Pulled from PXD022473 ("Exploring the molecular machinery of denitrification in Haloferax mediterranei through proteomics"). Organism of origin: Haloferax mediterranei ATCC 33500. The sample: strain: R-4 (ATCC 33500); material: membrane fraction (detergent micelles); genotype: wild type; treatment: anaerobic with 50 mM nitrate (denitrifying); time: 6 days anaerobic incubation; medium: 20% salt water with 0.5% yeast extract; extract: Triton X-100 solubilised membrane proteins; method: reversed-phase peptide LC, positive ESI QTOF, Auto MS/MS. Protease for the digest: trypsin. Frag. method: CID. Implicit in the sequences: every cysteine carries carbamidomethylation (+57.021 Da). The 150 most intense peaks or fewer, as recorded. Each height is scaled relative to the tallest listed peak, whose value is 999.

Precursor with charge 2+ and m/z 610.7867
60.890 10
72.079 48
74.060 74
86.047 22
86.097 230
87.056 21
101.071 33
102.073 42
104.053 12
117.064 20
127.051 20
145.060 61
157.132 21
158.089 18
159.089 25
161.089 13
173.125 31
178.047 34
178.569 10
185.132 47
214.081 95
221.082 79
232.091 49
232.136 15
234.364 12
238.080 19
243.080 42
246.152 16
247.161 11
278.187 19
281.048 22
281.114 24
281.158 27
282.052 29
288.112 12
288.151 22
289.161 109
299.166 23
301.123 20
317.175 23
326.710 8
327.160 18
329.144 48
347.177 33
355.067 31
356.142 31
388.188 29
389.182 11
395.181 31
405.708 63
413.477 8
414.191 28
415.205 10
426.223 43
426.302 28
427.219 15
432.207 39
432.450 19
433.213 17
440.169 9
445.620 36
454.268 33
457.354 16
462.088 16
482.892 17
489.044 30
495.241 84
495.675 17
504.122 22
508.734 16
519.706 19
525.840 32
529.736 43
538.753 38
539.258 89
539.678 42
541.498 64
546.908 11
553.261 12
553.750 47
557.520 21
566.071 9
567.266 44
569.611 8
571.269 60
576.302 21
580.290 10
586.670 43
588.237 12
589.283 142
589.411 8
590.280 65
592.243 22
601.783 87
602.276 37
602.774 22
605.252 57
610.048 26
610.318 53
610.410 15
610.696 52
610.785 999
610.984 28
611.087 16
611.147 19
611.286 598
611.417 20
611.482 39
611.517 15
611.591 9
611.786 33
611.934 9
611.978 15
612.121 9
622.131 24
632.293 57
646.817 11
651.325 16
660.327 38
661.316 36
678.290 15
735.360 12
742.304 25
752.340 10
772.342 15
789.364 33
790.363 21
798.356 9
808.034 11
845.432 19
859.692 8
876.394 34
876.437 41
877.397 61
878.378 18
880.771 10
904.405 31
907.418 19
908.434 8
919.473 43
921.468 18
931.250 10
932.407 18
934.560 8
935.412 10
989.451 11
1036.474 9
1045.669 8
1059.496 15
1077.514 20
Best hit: (+43.01)-TSLSEAYHGGR
How sure: 0.90
PTMs: carbamylation on the N-terminus | Elemental formula: C50H77N17O19 | Theoretical neutral mass: 1219.5582 Da | Error: +0.6 ppm | Bonds covered: 9 of 10 | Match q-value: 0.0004 | Source protein: Ribonuclease BN (HFX_0698, I3R2G1) | Location: 2-12 | Protein's organism: Haloferax mediterranei | Residues whose order the peaks leave open: G10-R11
Fragment ions: 74.060 Imm-T; 86.097 Imm-L/I; 117.064 a1; 145.060 b1; 158.089 y1-NH3; 214.081 b2-H2O; 232.091 b2; 232.136 y2; 289.161 y3; 317.175 a3; 327.160 b3-H2O; 395.181 y7^2; 414.191 b4-H2O; 426.223 y4; 432.207 b4; 433.213 b4 isotope; 495.241 y9^2; 538.753 y10^2; 589.283 y5; 601.783 precursor-H2O^2; 602.276 precursor-NH3^2; 602.774 precursor-NH3^2 isotope; 610.785 precursor^2; 632.293 b6; 660.327 y6; 772.342 y7-NH3; 789.364 y7; 790.363 y7 isotope; 876.394 y8; 932.407 b8; 1059.496 y10-NH3